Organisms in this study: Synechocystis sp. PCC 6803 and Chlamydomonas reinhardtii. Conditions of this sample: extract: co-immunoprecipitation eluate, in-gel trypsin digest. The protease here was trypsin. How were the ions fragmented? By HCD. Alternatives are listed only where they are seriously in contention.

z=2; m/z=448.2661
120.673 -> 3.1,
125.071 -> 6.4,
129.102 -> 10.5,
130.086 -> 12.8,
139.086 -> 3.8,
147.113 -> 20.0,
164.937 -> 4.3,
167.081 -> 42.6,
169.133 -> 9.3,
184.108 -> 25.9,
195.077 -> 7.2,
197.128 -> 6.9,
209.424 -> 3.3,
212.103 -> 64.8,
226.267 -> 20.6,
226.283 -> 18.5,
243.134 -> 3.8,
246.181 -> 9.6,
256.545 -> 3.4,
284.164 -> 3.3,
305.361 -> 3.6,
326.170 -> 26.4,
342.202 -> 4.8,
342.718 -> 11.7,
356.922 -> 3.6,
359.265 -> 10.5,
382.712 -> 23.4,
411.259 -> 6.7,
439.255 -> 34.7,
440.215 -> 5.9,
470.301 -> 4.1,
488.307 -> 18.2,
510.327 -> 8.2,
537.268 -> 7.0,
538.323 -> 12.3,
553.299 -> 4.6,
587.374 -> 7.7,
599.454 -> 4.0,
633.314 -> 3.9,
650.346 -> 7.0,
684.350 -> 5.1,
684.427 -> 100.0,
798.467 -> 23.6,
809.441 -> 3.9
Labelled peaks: y1 +K 147.113, y2 +V 246.181, y3 +L 359.265, y4 +E 488.307, y5 +V 587.374, y6 +P 684.427, y6^2 342.718, y7 +N 798.467, b2 +PN 212.103, b5 +PVE 537.268, b6 +L 650.346, y1-H2O 129.102, y1-NH3 130.086, y4-H2O 470.301, b2-NH3 195.077, a2 184.108, internal PV-CO 169.133, internal PV 197.128, internal EL 243.134, internal PVE 326.170, internal VEL 342.202, internal PVEL 439.255, internal NPVE 440.215, internal PVELV 538.323
Plausible peptides:
1. PNPVELVK 99%
Modifications: none; Formula: C41H70N10O12; Theoretical neutral mass: 894.5175 Da; Explained intensity: 72%; Bond coverage: 7 of 7; Source protein: Iron-sulfur cluster biosynthesis family (CHLRE_07g338350v5, A0A2K3DKE5); Residues: 100-107; Species: Chlamydomonas reinhardtii